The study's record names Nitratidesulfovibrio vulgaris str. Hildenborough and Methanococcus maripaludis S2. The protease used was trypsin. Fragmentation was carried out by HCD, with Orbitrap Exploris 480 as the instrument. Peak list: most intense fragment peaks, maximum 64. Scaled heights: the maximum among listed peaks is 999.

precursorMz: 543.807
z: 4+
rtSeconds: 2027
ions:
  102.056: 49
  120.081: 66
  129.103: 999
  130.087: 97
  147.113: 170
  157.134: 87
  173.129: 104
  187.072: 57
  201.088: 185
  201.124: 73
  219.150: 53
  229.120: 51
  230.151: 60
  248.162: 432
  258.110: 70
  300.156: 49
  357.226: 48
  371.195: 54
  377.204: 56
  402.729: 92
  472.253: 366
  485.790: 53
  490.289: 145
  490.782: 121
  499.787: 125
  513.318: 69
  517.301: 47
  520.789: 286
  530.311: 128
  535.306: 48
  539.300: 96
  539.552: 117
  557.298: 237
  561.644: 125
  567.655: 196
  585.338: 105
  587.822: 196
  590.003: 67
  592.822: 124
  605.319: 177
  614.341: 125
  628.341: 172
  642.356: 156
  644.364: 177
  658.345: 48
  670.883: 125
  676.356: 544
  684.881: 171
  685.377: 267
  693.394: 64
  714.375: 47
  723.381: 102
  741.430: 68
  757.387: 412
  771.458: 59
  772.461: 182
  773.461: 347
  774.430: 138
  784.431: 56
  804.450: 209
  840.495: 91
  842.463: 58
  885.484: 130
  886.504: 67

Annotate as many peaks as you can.
147.11  y(1)
248.16  y(2)
377.20  y(3)
490.29  y(4)
605.32  y(5)
676.36  y(6)
804.45  y(7)
402.73  y(7)(2+)
530.31  y(10)(2+)
587.82  y(11)(2+)
644.36  y(12)(2+)
567.66  y(16)(3+)
201.12  b(2)
357.23  b(3)
472.25  b(4)
585.34  b(5)
642.36  b(6)
757.39  b(7)
885.48  b(8)
499.79  b(9)(2+)
557.30  b(10)(2+)
592.82  b(11)(2+)
628.34  b(12)(2+)
684.88  b(13)(2+)
561.64  b(16)(3+)
129.10  y(1)-H2O
130.09  y(1)-NH3
230.15  y(2)-H2O
658.35  y(6)-H2O
842.46  y(16)-NH3(2+)
490.78  b(9)-H2O(2+)
173.13  a(2)
539.30  prec-H2O(4+)
539.55  prec-NH3(4+)
187.07  internal-DA
229.12  internal-DL
258.11  internal-DAA
300.16  internal-LDA
371.20  internal-LDAA
102.06  immonium E
685.38  b(13)(2+) isotope

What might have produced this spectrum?
SIRDLGDKLDAALKADIETK [firm]

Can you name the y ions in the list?
y1, y2, y3, y4, y5, y6, y7, y10, y11, y12 and y16.

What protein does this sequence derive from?
Chaperone protein DnaK (dnaK, Q72DW8, Nitratidesulfovibrio vulgaris), residues 544 to 563.